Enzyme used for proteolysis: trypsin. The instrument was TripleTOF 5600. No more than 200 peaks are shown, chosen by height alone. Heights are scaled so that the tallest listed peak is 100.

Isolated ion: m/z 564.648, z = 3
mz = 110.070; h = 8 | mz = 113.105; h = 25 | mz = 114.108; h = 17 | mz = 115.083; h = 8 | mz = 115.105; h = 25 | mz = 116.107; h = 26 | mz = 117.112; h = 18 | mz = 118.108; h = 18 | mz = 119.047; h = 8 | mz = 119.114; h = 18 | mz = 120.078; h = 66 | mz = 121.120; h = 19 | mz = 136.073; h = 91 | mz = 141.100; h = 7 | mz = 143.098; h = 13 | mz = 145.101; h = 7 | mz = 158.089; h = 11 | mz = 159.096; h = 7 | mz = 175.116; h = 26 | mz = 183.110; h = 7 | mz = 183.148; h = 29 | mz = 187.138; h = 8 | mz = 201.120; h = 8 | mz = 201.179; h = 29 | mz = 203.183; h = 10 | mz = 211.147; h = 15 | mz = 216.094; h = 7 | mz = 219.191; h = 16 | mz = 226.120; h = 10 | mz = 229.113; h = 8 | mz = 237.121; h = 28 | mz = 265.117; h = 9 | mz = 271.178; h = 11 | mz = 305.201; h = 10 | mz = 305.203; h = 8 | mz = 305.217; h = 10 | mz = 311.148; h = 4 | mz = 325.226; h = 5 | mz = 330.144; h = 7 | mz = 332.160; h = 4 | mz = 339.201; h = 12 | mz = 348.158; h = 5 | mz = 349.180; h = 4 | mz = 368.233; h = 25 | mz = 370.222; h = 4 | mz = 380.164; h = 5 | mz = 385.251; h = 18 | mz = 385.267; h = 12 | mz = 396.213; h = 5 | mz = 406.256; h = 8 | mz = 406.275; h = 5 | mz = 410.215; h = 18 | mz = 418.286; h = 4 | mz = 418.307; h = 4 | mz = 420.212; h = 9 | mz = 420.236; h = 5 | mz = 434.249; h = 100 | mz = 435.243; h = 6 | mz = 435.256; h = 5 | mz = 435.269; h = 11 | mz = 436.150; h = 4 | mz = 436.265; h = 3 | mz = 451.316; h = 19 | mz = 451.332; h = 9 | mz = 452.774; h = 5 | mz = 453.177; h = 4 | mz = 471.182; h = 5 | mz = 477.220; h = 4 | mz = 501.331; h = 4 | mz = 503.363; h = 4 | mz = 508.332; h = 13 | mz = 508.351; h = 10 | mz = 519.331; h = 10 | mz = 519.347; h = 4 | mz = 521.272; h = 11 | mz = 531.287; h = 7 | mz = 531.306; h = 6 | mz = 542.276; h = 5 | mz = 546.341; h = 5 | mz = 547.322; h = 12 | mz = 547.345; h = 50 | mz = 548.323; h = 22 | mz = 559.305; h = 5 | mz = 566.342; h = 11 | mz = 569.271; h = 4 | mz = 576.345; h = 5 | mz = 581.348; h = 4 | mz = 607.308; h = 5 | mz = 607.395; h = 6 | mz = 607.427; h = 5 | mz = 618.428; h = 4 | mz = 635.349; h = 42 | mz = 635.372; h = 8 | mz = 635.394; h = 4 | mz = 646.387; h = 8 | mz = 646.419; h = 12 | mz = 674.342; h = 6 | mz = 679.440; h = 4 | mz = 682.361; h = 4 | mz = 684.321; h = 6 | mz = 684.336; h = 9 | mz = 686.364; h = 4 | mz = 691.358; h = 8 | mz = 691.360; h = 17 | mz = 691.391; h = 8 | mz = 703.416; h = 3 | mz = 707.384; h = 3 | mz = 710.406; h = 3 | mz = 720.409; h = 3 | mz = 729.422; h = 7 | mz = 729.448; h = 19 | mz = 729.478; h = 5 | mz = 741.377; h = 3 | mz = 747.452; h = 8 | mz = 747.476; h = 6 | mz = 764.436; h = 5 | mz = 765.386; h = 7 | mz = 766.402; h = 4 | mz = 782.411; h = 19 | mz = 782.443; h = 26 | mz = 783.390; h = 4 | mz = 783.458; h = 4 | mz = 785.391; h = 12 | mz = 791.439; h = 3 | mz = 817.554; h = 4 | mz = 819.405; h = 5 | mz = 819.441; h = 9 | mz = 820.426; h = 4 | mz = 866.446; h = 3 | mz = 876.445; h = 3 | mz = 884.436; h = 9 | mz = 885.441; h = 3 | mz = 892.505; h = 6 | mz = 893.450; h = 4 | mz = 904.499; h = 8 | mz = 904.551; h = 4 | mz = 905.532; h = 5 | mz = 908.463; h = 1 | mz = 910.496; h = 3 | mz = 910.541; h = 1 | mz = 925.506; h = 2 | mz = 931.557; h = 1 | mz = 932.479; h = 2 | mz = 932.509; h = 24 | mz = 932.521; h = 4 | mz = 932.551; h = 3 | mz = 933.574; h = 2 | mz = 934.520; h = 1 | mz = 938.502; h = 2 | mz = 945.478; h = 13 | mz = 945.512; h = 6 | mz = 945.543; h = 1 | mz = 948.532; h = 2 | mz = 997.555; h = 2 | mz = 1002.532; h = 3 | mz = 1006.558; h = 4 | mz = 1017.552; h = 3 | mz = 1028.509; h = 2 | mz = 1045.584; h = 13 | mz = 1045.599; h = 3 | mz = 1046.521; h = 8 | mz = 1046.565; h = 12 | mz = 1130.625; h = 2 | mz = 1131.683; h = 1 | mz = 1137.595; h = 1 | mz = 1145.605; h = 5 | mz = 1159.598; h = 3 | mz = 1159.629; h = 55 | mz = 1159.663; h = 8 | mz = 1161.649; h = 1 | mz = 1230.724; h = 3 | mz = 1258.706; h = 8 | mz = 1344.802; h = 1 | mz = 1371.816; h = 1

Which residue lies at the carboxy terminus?
Arginine (R).

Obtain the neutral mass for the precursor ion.
1690.922 Da. Working: subtract the proton mass 1.00728 from the m/z, then multiply by 3.

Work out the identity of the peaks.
[(175.116, "y1 +R"), (385.251, "y3 +PI"), (548.323, "y4 +Y"), (635.349, "y5 +S"), (782.411, "y6 +F"), (945.478, "y7 +Y"), (1046.521, "y8 +T"), (1145.605, "y9 +V"), (1258.706, "y10 +I"), (434.249, "b1 +[+304.2054]-E"), (547.345, "b2 +I"), (646.419, "b3 +V"), (747.452, "b4 +T"), (158.089, "y1-17"), (271.178, "y2-17"), (368.233, "y3-17"), (531.287, "y4-17"), (765.386, "y6-17"), (1028.509, "y8-18"), (729.448, "b4-18"), (892.505, "b5-18"), (406.256, "a1"), (519.347, "a2"), (136.073, "imm. Y"), (113.105, "reporter ion"), (114.108, "reporter ion"), (115.105, "reporter ion"), (116.107, "reporter ion"), (117.112, "reporter ion"), (118.108, "reporter ion"), (119.114, "reporter ion"), (121.120, "reporter ion"), (435.256, "b1+i")]

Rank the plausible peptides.
1) [+304.2054]-EIVTYFSYPIR - firm, 99%

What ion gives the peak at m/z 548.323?
It is y4 at m/z 548.323: the last 4 residues (YPIR), charge 1+.